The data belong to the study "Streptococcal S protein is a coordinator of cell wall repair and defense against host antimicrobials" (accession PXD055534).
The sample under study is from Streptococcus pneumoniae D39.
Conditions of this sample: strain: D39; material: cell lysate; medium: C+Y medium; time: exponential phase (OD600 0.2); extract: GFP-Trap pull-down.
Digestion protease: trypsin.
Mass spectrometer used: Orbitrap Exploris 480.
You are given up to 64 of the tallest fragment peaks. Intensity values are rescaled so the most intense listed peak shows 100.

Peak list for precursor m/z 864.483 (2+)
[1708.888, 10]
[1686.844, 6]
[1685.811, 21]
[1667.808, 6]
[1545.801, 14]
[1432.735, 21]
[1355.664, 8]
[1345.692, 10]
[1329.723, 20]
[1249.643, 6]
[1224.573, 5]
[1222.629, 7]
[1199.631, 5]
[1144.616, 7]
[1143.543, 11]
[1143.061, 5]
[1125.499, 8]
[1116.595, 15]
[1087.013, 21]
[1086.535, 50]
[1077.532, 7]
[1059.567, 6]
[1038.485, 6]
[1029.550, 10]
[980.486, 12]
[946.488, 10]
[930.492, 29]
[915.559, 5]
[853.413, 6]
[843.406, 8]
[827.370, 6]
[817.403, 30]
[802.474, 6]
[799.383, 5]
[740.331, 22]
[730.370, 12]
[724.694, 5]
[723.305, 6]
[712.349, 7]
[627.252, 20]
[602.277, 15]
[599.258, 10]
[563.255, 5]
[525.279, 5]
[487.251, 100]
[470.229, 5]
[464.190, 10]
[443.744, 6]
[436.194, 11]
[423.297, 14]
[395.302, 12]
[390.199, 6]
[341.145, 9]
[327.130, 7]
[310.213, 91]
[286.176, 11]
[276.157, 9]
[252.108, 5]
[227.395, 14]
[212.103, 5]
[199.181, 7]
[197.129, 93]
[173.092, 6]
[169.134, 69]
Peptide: TALIGQNDIQTTALIR
Certainty: 0.90
PTMs: none; Formula: C74H130N22O25; Matched intensity: 5%; Backbone bonds with an ion: 6 of 15; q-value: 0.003; From protein: ABC transporter, ATP-binding protein (SPD_2057, A0A0H2ZME2); Position in protein: 348-363; Organism: Streptococcus pneumoniae
Explained peaks: 802.474 = y7 | 915.559 = y8 | 1144.616 = y10 | 1329.723 = y12 | 173.092 = b2 | 286.176 = b3